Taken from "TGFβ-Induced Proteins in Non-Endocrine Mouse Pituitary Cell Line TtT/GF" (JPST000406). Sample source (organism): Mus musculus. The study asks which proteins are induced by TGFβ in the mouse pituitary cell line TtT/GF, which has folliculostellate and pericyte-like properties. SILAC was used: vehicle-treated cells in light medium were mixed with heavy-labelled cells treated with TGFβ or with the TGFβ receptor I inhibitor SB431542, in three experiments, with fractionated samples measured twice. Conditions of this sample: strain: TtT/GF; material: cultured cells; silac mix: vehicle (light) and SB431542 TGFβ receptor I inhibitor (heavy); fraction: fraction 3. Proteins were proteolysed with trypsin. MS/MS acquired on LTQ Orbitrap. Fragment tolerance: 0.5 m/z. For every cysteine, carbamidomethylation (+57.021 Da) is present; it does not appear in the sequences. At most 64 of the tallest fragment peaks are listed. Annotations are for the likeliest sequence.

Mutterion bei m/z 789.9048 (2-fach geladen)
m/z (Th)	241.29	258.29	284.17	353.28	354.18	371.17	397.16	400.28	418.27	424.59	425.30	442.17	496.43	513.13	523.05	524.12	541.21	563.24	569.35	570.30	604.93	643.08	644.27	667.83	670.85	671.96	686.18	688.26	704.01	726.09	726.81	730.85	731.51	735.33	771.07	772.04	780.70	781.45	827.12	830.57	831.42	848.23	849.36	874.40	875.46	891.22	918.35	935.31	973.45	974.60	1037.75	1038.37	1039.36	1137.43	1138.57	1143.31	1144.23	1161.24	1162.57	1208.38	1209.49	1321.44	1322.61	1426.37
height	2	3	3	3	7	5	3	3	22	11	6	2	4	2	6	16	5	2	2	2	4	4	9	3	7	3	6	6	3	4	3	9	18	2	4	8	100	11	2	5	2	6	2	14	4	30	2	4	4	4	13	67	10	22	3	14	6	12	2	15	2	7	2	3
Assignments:
ion	m/z
b3-NH3	354.18
b3	371.17
y4	418.27
b4	442.17
a5	513.13
b5-H2O	523.05
b5-NH3	524.12
b5	541.21
y10 2+	569.35
y6	644.27
b6	688.26
y7	731.51
precursor-H2O 2+	780.70
b7	848.23
b7 isotope	849.36
y8-NH3	874.40
y8-NH3 isotope	875.46
y8	891.22
b8-NH3	918.35
b8	935.31
y9	1038.37
y9 isotope	1039.36
y10	1137.43
y10 isotope	1138.57
b10-H2O	1143.31
b10	1161.24
y11	1208.38
y11 isotope	1209.49
y12	1321.44
y12 isotope	1322.61
b13	1426.37
Possible identities: {"QELAVFCSPEPPAK(+6.02)": "99%"}
Modifications: a heavy SILAC label on K14 | Theoretical neutral mass: 1577.7855 Da | Precursor error: +6.0 ppm | Cleavages seen: 9 of 13 | From protein: Talin-1 (Tln1, P26039) | Protein's organism: Mus musculus | Neutral mass: 1577.795 Da | Order not shown by the fragments: Q1-E2, P9-E10, P11-A13